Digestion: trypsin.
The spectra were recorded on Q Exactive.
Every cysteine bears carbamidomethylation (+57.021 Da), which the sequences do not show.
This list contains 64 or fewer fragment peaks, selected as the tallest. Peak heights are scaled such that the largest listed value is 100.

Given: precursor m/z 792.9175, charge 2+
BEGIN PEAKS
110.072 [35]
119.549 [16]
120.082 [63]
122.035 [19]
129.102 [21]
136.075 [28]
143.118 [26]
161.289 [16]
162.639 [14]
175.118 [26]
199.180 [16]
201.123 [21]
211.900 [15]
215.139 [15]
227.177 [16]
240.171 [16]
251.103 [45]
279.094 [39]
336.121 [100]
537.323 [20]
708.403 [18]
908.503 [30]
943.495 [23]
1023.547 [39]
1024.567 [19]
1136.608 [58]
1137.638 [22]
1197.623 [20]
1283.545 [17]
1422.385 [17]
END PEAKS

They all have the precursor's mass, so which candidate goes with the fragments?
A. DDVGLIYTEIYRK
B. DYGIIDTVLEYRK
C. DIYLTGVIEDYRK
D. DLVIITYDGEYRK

Selected: B, DYGIIDTVLEYRK.

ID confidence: secure, 99%
Marked peaks: y5 (708.403), y7 (908.503), y8 (1023.547), y9 (1136.608), b2 (279.094), b3 (336.121), y1-H2O (129.102), a2 (251.103), int TV (201.123), Imm-Y (136.075)